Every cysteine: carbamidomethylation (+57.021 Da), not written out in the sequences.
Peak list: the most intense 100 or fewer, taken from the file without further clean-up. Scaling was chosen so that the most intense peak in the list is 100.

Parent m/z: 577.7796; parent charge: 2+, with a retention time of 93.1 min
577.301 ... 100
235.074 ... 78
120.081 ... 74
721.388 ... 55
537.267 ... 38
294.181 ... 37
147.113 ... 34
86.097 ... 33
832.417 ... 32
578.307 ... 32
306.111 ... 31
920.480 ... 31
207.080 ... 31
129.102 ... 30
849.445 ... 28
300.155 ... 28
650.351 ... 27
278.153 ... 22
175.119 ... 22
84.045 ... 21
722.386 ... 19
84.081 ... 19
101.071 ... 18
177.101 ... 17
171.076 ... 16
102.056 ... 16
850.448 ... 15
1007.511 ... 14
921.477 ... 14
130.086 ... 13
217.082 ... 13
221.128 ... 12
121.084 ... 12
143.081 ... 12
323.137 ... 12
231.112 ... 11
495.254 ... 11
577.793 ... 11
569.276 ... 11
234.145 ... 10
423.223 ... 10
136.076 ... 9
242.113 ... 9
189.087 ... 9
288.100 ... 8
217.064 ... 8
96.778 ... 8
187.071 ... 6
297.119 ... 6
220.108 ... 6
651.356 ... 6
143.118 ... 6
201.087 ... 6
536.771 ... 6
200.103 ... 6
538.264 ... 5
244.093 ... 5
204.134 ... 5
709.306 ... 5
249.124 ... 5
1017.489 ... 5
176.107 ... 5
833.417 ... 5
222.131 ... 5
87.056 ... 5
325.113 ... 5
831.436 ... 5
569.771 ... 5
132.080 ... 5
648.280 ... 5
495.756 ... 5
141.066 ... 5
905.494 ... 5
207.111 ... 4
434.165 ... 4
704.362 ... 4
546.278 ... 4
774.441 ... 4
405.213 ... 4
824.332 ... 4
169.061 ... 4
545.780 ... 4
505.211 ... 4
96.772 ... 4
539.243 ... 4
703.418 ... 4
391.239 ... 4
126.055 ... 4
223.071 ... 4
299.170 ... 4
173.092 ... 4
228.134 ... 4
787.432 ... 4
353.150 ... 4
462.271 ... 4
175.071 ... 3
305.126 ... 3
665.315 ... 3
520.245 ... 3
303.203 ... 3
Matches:
1) M[Oxidation]SAQALNEFK (confidence 99%)
Modifications: oxidation on M1 | Calculated monoisotopic mass: 1153.5438 Da | Precursor mass error: +0.8 ppm | Share of listed intensity explained: 63% | Backbone bonds with an ion: 9 of 9 | Measured neutral mass: 1153.545 Da | Termini: one end was not made by the enzyme
Peak annotations: 235.07 b2; 120.08 imm(F); 721.39 y6; 537.27 y4; 294.18 y2; 147.11 y1; 86.10 imm(L/I); 832.42 y7-17; 306.11 b3; 920.48 y8; 207.08 a2; 129.10 y1-18; 849.45 y7; 650.35 y5; 84.05 imm(E-18); 722.39 y6 M+1; 84.08 imm(K-17); 101.07 imm(Q); 171.08 b2-64; 102.06 imm(E); 850.45 y7 M+1; 1007.51 y9; 921.48 y8 M+1; 130.09 y1-17; 121.08 imm(F) M+1; 495.25 y9-18(2+); 423.22 y3; 242.11 b3-64; 288.10 b3-18; 217.06 b2-18; 651.36 y5 M+1; 200.10 internal-AQ; 244.09 internal-NE; 833.42 y7-17 M+1; 87.06 imm(N); 831.44 y7-18; 495.76 y9-18(2+) M+1; 434.17 b4; 704.36 y6-17; 546.28 prec-64(2+) M+1; 405.21 y3-18; 545.78 prec-64(2+); 505.21 b5; 299.17 internal-ALN; 228.13 internal-LN; 520.25 y4-17

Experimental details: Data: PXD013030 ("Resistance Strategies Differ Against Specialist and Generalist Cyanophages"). Conditions of this sample: organism: Synechococcus; treatment: cyanophage infection. The digestion used trypsin. Fragmentation by HCD; spectra measured on Q Exactive.